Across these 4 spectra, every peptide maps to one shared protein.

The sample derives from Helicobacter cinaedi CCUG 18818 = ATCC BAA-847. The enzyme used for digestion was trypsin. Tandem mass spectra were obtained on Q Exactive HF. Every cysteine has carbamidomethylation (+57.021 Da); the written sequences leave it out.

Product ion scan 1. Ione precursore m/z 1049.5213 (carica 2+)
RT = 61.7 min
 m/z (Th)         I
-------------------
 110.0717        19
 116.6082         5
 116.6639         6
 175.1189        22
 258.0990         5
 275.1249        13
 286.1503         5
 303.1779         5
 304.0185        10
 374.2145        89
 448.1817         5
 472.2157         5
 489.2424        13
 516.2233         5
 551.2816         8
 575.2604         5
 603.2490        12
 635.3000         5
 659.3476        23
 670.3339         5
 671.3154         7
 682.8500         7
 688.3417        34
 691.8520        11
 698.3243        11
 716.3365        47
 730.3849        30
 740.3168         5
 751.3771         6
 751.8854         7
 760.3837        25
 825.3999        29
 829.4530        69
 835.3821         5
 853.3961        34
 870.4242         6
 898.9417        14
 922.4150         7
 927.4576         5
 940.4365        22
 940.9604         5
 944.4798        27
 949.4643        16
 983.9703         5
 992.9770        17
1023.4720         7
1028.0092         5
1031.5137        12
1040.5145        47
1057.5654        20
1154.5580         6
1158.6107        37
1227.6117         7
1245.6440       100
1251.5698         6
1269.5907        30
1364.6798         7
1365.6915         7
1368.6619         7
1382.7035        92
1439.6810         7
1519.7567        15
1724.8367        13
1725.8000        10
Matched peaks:
175.1189: y1
303.1779: y2
374.2145: y3
489.2424: y4
659.3476: y6
730.3849: y7
829.4530: y8
944.4798: y9
1057.5654: y10
1158.6107: y11
1245.6440: y12
1382.7035: y13
691.8520: y13++
1519.7567: y14
760.3837: y14++
870.4242: y16++
898.9417: y17++
949.4643: y18++
992.9770: y19++
716.3365: b7
853.3961: b8
940.4365: b9
1154.5580: b11
1269.5907: b12
635.3000: b12++
1368.6619: b13
1439.6810: b14
1724.8367: b17
286.1503: y2-NH3
472.2157: y4-NH3
927.4576: y9-NH3
682.8500: y13-H2O++
751.3771: y14-H2O++
983.9703: y19-H2O++
698.3243: b7-H2O
835.3821: b8-H2O
922.4150: b9-H2O
1023.4720: b10-H2O
1251.5698: b12-H2O
688.3417: a7
825.3999: a8
1040.5145: parent-H2O++
275.1249: internal HH
110.0717: imm H
751.8854: y14-H2O++ M+1
Best hit: ISTGGYHHSTLDVAGLDAQR (99%)

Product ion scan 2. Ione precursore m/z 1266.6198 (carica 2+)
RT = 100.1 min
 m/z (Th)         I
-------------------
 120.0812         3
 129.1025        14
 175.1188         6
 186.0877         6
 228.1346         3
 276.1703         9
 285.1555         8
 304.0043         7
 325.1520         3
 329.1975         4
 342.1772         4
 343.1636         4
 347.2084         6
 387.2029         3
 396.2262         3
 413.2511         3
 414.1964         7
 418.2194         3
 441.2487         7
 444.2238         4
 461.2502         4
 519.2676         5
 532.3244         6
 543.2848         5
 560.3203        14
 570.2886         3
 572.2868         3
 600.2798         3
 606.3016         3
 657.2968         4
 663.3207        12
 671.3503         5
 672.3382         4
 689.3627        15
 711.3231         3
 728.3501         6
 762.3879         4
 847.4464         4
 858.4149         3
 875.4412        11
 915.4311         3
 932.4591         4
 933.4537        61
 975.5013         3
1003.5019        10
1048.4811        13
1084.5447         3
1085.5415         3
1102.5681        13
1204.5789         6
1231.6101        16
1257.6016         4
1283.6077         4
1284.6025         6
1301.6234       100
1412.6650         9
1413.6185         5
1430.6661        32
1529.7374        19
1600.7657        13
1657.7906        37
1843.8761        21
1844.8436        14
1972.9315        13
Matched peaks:
175.1188: y1
418.2194: y3
519.2676: y4
606.3016: y5
663.3207: y6
762.3879: y7
933.4537: y9
1048.4811: y10
1204.5789: y12
1301.6234: y13
1430.6661: y14
1529.7374: y15
1600.7657: y16
1657.7906: y17
1843.8761: y18
1972.9315: y19
276.1703: b2
347.2084: b3
461.2502: b4
560.3203: b5
689.3627: b6
875.4412: b7
932.4591: b8
1003.5019: b9
1102.5681: b10
1231.6101: b11
1283.6077: y13-H2O
1284.6025: y13-NH3
1412.6650: y14-H2O
329.1975: b3-H2O
444.2238: b4-NH3
671.3503: b6-H2O
672.3382: b6-NH3
858.4149: b7-NH3
915.4311: b8-NH3
1085.5415: b10-NH3
532.3244: a5
847.4464: a7
975.5013: a9
1257.6016: parent-H2O++
186.0877: internal AN
228.1346: internal GAV
285.1555: internal ANV
325.1520: internal NVE-H2O
343.1636: internal NVE
413.2511: internal KANV
414.1964: internal ANVE
120.0812: imm F
Best hit: FKANVEWGAVEPGVDGNVGSTGWR (99%)

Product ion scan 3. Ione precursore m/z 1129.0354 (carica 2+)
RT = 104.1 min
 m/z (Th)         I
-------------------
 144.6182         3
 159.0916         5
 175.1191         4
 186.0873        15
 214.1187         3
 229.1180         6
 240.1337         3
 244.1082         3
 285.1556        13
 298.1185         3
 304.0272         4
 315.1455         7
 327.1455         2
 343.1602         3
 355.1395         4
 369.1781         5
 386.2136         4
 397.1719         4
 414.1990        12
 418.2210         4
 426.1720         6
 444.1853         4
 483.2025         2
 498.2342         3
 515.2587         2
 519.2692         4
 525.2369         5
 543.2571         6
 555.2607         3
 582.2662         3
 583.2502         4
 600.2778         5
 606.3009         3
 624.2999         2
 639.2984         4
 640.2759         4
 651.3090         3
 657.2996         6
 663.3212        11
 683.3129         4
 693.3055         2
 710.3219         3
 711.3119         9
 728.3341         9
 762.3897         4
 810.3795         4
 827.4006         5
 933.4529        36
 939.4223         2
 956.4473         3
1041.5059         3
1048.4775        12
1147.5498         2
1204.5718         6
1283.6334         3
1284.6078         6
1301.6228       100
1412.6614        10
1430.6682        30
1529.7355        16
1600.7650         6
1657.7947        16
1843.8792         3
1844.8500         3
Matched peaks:
175.1191: y1
418.2210: y3
519.2692: y4
606.3009: y5
663.3212: y6
762.3897: y7
933.4529: y9
1048.4775: y10
1147.5498: y11
1204.5718: y12
1301.6228: y13
651.3090: y13++
1430.6682: y14
1529.7355: y15
1600.7650: y16
1657.7947: y17
1843.8792: y18
186.0873: b2
285.1556: b3
414.1990: b4
600.2778: b5
657.2996: b6
728.3341: b7
827.4006: b8
956.4473: b9
1284.6078: y13-NH3
1412.6614: y14-H2O
397.1719: b4-NH3
582.2662: b5-H2O
583.2502: b5-NH3
640.2759: b6-NH3
710.3219: b7-H2O
711.3119: b7-NH3
810.3795: b8-NH3
939.4223: b9-NH3
214.1187: internal NV
229.1180: internal VE
244.1082: internal WG
315.1455: internal WGA
343.1602: internal NVE
369.1781: internal PGVD
444.1853: internal EWGA
159.0916: imm W
Best hit: ANVEWGAVEPGVDGNVGSTGWR (99%)

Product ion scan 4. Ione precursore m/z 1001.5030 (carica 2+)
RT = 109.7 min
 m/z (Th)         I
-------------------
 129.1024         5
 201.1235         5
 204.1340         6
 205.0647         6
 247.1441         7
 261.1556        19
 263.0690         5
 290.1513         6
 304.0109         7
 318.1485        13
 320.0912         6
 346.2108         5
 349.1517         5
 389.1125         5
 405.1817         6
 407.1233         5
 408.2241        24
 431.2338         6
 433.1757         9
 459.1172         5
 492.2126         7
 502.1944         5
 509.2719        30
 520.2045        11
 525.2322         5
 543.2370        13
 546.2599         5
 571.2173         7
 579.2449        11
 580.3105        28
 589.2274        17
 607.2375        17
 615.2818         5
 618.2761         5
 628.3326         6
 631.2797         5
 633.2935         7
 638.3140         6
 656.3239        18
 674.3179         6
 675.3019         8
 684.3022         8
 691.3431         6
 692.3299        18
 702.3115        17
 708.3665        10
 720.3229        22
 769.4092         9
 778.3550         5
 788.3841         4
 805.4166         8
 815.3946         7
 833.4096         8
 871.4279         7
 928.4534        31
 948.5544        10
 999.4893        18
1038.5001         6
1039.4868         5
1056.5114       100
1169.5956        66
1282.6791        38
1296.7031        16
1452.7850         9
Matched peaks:
204.1340: y2
261.1556: y3
408.2241: y4
509.2719: y5
580.3105: y6
708.3665: y7
871.4279: y8
928.4534: y9
999.4893: y10
1056.5114: y11
1169.5956: y12
1282.6791: y13
1452.7850: y15
201.1235: b2
607.2375: b6
720.3229: b7
833.4096: b8
129.1024: y1-H2O
691.3431: y7-NH3
1038.5001: y11-H2O
1039.4868: y11-NH3
543.2370: b6-CH4SO
589.2274: b6-H2O
656.3239: b7-CH4SO
702.3115: b7-H2O
769.4092: b8-CH4SO
815.3946: b8-H2O
579.2449: a6
692.3299: a7
805.4166: a8
205.0647: internal M(ox)G
263.0690: internal DM(ox)
318.1485: internal M(ox)GL
320.0912: internal DM(ox)G
349.1517: internal GYQ
407.1233: internal SDM(ox)G
431.2338: internal M(ox)GLI
433.1757: internal DM(ox)GL
Best hit: LSSDM(ox)GLIIGAGYQATFGGK (99%)

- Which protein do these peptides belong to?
  Outer membrane protein (HCBAA847_1133, A0AAI8QH29).

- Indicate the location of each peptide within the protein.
  FKANVEWGAVEPGVDGNVGSTGWR (74-97), ANVEWGAVEPGVDGNVGSTGWR (76-97), ISTGGYHHSTLDVAGLDAQR (259-278), LSSDMGLIIGAGYQATFGGK (289-308).

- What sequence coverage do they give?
  Covered residues: 64/389 (16%).